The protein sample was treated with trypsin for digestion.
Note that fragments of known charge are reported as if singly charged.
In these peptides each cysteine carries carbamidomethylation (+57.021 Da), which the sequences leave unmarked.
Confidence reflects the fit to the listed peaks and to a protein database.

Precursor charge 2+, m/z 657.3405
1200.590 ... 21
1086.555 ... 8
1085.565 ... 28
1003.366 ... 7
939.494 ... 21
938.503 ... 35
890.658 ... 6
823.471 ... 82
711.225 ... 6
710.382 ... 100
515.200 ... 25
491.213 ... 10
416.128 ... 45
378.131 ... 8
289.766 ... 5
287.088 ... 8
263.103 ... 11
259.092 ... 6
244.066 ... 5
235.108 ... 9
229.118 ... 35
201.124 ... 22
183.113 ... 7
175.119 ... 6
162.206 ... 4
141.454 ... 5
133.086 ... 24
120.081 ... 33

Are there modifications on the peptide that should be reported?
No, none.

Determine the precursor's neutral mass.
1312.666 Da, which is the difference m/z − 1.00728 multiplied by 2.

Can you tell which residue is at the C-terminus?
R, arginine.

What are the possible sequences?
LDFDLGTLYTR (almost certain, 99%)

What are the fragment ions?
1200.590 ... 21 y10
1086.555 ... 8 ?
1085.565 ... 28 y9
1003.366 ... 7 ?
939.494 ... 21 ?
938.503 ... 35 y8
890.658 ... 6 ?
823.471 ... 82 y7
711.225 ... 6 ?
710.382 ... 100 y6
515.200 ... 25 ?
491.213 ... 10 b4
416.128 ... 45 ?
378.131 ... 8 internal DFD
289.766 ... 5 ?
287.088 ... 8 ?
263.103 ... 11 internal DF
259.092 ... 6 ?
244.066 ... 5 ?
235.108 ... 9 internal DF-CO
229.118 ... 35 b2
201.124 ... 22 a2
183.113 ... 7 ?
175.119 ... 6 y1
162.206 ... 4 ?
141.454 ... 5 ?
133.086 ... 24 ?
120.081 ... 33 imm. F